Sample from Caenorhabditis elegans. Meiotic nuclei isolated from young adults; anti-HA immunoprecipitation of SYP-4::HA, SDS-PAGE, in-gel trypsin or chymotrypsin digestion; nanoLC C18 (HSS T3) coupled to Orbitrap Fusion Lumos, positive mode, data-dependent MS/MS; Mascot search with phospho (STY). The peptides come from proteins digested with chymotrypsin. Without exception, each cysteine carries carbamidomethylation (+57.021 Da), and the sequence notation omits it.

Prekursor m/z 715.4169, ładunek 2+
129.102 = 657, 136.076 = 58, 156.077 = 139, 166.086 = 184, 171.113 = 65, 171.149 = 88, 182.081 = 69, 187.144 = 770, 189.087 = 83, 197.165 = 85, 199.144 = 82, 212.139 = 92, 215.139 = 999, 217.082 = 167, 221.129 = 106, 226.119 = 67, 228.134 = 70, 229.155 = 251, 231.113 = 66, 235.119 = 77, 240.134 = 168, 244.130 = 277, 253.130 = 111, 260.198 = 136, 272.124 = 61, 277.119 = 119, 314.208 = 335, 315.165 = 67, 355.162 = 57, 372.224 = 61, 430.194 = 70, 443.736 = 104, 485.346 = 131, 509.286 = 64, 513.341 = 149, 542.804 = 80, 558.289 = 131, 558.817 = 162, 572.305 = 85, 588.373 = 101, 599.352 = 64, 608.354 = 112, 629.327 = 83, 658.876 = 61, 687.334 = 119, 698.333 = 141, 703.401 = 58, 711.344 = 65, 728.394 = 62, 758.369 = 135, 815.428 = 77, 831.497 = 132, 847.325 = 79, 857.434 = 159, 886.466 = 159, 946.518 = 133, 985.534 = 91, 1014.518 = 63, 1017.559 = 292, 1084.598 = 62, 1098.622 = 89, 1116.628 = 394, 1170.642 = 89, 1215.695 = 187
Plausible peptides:
1. TLVVADKDKAEKL (0.99)
Elemental formula: C63H112N16O21 | Error: +0.3 ppm | Intensity explained: 50% | Cleavages seen: 8 of 12 | Protein match: Large ribosomal subunit protein eL38 (rpl-38, O17570) | Residues: 44-56 | Species: Caenorhabditis elegans
Assignments:
171.113 VA internal
171.149 VV-CO internal
187.144 a2
199.144 VV internal
215.139 b2
244.130 DK internal
260.198 y2
314.208 b3
315.165 ADK internal
372.224 KDK internal
430.194 ADKD internal
509.286 y9++
558.817 y10++
588.373 y5
608.354 y11++
703.401 y6
831.497 y7
946.518 y8
1017.559 y9
1098.622 y10-H2O
1116.628 y10
1170.642 b11
1215.695 y11